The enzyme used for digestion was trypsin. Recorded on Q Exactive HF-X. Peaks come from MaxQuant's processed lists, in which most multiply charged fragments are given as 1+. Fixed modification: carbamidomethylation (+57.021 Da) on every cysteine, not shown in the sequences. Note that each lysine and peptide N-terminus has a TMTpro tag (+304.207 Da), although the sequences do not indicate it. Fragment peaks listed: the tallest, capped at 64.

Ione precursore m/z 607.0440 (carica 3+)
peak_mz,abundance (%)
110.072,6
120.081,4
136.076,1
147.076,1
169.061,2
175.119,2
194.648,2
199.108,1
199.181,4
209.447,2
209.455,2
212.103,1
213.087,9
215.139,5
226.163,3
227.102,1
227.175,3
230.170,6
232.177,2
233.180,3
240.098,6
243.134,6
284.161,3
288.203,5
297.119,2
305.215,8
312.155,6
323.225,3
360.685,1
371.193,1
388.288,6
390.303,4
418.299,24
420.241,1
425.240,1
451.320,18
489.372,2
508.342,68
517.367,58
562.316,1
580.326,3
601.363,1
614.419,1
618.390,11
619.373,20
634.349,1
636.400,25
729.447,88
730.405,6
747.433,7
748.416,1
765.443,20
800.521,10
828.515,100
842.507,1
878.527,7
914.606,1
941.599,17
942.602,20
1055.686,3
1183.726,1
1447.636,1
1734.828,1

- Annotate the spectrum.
  199.181 = int. LL-CO, 213.087 = int. PN[Deamidated], 215.139 = int. LE-CO, 226.163 = y1++, 227.175 = int. LL, 243.134 = int. LE, 305.215 = cleaved tag, 312.155 = int. VPN[Deamidated], 371.193 = int. LEQ, 390.303 = a1+, 418.299 = b1+, 425.240 = int. PN[Deamidated]VL, 451.320 = y1+, 489.372 = a2+, 508.342 = y2+, 517.367 = b2+, 614.419 = b3+, 618.390 = y3-H2O+, 619.373 = y3-NH3+, 636.400 = y3+, 729.447 = b4+, 747.433 = y4-H2O+, 748.416 = y4-NH3+, 765.443 = y4+, 800.521 = a5+, 828.515 = b5+, 878.527 = y5+, 941.599 = b6+, 1183.726 = b8+

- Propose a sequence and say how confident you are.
  1. IVPN[Deamidated]VLLEQGK [very strong]